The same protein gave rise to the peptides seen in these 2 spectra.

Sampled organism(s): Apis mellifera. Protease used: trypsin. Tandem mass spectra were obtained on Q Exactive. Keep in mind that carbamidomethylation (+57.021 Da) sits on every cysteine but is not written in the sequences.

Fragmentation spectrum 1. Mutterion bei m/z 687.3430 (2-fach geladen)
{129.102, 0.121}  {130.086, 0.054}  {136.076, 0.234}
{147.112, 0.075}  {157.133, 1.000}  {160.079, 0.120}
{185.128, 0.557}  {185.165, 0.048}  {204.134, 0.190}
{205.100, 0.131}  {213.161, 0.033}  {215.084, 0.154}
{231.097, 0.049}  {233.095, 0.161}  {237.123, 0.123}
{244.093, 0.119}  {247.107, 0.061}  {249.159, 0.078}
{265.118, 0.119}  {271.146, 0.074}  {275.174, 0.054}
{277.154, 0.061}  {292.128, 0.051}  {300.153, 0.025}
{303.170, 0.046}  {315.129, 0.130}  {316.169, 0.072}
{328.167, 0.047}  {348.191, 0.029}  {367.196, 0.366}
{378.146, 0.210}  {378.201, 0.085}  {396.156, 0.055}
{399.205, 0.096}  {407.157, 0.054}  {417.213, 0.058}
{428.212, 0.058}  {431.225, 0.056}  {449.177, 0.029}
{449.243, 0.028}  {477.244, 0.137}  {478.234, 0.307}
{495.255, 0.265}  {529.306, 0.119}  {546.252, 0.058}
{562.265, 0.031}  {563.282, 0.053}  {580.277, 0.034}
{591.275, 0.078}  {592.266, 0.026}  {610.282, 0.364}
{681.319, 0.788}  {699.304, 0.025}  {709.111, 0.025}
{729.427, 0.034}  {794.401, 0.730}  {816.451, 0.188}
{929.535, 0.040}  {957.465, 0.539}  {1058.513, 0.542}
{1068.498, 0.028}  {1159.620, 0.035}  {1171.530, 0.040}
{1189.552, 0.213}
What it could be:
1. AIMTYLADQYGK	high
Peak annotations: {"y1-H2O": 129.102, "y1-NH3": 130.086, "imm Y": 136.076, "y1": 147.112, "a2": 157.133, "b2": 185.128, "y2": 204.134, "MT-CO internal": 205.100, "MT-H2O internal": 215.084, "MT internal": 233.095, "TY-CO internal": 237.123, "DQ internal": 244.093, "TY-H2O internal": 247.107, "YL-CO internal": 249.159, "TY internal": 265.118, "YL internal": 277.154, "QY internal": 292.128, "LAD internal": 300.153, "ADQ internal": 315.129, "b3": 316.169, "YLA internal": 348.191, "y3": 367.196, "MTY-H2O internal": 378.146, "TYL internal": 378.201, "MTY internal": 396.156, "b4-H2O": 399.205, "DQY internal": 407.157, "b4": 417.213, "LADQ internal": 428.212, "y4-H2O": 477.244, "y4-NH3": 478.234, "y4": 495.255, "b5-H2O": 562.265, "b5": 580.277, "y5-H2O": 592.266, "y5": 610.282, "y6": 681.319, "y7": 794.401, "y8": 957.465, "y9": 1058.513, "y10": 1189.552}

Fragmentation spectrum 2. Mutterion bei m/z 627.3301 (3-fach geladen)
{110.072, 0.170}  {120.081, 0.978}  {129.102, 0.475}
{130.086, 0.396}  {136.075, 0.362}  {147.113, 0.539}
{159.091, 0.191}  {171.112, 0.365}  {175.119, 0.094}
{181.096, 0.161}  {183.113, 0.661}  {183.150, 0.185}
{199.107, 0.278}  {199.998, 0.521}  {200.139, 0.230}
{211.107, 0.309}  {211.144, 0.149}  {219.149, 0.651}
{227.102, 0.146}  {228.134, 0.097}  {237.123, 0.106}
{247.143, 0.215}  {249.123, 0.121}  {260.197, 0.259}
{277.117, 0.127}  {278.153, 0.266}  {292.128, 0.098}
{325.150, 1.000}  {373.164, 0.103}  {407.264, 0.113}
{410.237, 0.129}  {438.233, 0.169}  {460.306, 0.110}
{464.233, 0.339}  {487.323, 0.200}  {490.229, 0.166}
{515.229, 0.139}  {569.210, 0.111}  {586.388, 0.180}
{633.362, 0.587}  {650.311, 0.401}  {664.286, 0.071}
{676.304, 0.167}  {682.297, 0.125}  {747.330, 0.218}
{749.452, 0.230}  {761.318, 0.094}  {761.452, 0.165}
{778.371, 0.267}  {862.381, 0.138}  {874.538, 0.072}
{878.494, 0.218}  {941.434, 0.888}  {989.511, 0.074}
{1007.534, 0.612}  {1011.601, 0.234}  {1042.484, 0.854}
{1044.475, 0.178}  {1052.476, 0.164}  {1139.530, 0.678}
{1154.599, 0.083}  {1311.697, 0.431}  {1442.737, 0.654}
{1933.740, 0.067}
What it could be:
1. [Gln->pyro-Glu]-QVNLMNGEHLKPEFLK	high
Peak annotations: {"imm H": 110.072, "imm F": 120.081, "y1-H2O": 129.102, "y1-NH3": 130.086, "y1": 147.113, "a2": 183.113, "b2": 211.107, "y2": 260.197, "b3": 325.150, "y3": 407.264, "a4": 410.237, "b4": 438.233, "y5": 633.362, "y6": 761.452, "y7": 874.538, "y8": 1011.601, "y11": 1311.697, "y12": 1442.737}

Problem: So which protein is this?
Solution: Glutathione S-transferase D1 isoform X1 (409490, A0A7M7GUY7).

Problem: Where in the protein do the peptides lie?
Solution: QVNLMNGEHLKPEFLK (55-70), AIMTYLADQYGK (92-103).

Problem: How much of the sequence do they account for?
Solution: Of the 240 residues in the protein, the peptides cover 28, or 12%.